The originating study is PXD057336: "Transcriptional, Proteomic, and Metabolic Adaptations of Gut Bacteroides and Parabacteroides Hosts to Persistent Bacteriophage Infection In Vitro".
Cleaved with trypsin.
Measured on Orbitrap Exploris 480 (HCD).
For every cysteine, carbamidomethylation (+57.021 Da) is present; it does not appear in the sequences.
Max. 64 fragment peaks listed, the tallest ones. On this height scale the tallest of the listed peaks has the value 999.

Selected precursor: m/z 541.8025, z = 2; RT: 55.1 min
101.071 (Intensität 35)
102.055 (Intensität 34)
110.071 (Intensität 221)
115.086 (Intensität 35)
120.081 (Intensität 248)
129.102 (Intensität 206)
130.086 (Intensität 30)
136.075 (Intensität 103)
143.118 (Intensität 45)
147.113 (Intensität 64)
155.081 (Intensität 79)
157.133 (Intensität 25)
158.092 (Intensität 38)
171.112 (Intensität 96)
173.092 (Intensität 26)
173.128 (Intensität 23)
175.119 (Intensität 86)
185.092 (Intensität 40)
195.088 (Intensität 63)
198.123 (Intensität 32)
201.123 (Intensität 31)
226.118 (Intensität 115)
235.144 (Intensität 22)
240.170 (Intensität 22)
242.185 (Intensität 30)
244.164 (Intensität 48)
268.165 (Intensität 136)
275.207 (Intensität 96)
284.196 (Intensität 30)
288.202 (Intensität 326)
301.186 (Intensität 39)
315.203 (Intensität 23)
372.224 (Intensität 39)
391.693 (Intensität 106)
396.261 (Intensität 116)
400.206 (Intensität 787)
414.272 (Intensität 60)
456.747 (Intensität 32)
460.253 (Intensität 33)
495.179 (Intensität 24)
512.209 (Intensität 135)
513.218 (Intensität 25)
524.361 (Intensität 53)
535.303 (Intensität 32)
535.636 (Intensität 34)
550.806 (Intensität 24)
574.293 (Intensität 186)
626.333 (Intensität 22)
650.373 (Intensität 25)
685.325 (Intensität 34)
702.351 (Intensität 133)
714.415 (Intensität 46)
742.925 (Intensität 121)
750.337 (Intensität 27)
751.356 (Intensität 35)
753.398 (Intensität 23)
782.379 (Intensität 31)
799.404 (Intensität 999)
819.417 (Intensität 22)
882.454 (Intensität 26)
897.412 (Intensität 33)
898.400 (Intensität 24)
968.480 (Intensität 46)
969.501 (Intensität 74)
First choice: LGIPQNGDLR (prob. 99%)
Molecular formula: C46H79N15O15; Calculated monoisotopic mass: 1081.5880 Da; Mass error: +2.3 ppm; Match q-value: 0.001; From protein: Urocanate hydratase (hutU, A0A414L0K9); Species: Bacteroides intestinalis; Stretches of unproven order: G7-D8
Fragment ions:
ion	m/z
imm(Q)	101.071
a2	143.118
y1-NH3	158.092
b2	171.112
y1	175.119
internal-PQ-CO	198.123
internal-PQ	226.118
internal-GIP	268.165
b3	284.196
y2	288.202
y7-NH3 2+	391.693
y7 2+	400.206
y8 2+	456.747
y4	460.253
internal-PQNGD	512.209
y5	574.293
y6-NH3	685.325
y6	702.351
y7-NH3	782.379
y7	799.404
y9	969.501